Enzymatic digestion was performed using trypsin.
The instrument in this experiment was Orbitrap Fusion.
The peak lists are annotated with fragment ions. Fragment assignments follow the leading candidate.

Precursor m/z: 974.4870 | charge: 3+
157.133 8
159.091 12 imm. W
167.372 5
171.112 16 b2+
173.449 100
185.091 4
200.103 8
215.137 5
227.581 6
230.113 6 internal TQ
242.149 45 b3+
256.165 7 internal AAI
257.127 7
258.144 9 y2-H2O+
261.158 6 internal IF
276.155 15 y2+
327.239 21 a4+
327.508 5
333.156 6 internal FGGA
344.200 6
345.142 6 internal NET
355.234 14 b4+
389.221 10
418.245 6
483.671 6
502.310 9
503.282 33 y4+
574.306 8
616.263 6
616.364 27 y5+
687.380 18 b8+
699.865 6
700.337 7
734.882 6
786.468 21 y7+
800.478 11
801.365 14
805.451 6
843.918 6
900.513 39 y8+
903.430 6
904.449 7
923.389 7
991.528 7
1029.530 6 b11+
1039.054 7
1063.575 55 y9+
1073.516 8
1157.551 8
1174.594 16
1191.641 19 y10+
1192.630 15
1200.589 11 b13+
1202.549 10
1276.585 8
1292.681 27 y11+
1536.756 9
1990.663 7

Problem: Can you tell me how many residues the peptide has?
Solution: 27 amino acid residues.

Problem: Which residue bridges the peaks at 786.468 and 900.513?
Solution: Peak-to-peak difference 114.045; matches asparagine (N), residue mass 114.043.

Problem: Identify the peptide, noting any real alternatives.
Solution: VAAIFGGAINDGNWNETQYNGLLNIEK
Match confidence: 0.99

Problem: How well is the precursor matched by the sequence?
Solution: Against the calculated m/z of 974.4858, the error is +1.2 ppm.

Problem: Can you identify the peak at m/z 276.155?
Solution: m/z 276.155 corresponds to y2+, i.e. the last 2 residues (EK), charge 1+.

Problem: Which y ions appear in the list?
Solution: y2, y4, y5, y7, y8, y9, y10 and y11.

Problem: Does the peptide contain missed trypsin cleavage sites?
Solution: None.